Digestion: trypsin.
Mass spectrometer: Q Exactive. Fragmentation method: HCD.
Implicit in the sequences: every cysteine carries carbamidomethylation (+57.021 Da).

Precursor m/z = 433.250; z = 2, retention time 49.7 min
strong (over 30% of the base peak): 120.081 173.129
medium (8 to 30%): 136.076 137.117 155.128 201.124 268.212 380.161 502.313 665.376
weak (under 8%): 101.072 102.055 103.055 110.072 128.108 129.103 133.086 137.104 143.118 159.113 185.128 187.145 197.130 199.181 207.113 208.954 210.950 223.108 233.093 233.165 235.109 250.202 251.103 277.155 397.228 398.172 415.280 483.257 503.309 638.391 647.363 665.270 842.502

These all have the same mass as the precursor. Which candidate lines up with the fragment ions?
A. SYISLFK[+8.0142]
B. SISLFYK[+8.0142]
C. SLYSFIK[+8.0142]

Result: C, SLYSFIK[+8.0142].

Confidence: very strong, 99%
Assigned peaks: a2 = 173.129, Imm-F = 120.081, y5 = 665.376, Imm-Y = 136.076, int(YSF-H2O) = 380.161, y1 = 155.128, y2 = 268.212, y1-H2O = 137.117, b2 = 201.124, y4 = 502.313, int(YSF) = 398.172, y3 = 415.280, int(SF) = 235.109, int(YS) = 251.103, int(YS-H2O) = 233.093, int(SF-CO) = 207.113, y2-H2O = 250.202, int(YS-CO) = 223.108, y5-H2O = 647.363, int(LY) = 277.155